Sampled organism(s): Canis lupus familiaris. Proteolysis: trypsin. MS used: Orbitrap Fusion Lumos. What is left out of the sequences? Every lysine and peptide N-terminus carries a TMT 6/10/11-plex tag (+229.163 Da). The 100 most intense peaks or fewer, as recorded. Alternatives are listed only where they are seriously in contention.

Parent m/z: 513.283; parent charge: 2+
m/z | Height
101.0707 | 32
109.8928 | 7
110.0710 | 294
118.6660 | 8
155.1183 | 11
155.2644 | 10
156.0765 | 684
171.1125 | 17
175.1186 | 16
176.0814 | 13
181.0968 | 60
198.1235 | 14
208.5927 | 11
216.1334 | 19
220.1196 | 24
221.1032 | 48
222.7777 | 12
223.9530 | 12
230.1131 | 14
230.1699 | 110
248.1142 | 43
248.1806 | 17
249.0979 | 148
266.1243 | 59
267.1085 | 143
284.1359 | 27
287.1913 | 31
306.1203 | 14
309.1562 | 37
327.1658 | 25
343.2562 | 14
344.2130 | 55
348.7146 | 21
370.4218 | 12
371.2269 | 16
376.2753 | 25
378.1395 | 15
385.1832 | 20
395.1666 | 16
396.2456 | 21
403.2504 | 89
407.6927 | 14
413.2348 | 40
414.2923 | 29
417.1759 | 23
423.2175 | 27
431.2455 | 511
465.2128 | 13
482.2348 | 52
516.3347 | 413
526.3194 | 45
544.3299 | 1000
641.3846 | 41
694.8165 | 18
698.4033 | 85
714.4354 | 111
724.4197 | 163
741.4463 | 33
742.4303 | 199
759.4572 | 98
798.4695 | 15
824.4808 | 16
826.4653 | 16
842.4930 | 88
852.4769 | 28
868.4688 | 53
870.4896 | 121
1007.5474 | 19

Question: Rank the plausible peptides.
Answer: GGSLPTQH
Conf.: near certain
Close rivals: none close

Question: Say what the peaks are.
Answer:
ion	m/z
y1	156.0765
y2	284.1359
y3	385.1832
y4	482.2348
b1	287.1913
b2	344.2130
b3	431.2455
b4	544.3299
b5	641.3846
b6	742.4303
b7	870.4896
y2-H2O	266.1243
y2-NH3	267.1085
y4-NH3	465.2128
b3-H2O	413.2348
b4-H2O	526.3194
b6-H2O	724.4197
b7-H2O	852.4769
a3	403.2504
a4	516.3347
a6	714.4354
a7	842.4930
internal TQ	230.1131
internal PTQ-H2O	309.1562
internal PTQ	327.1658
immonium Q	101.0707
immonium H	110.0710
cleaved tag	230.1699

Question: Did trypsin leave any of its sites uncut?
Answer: Count: 0.

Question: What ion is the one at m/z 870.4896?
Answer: Ion b7 is the peak at m/z 870.4896: the first 7 residues (GGSLPTQ), charge 1+.

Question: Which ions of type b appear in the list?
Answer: b1, b2, b3, b4, b5, b6 and b7.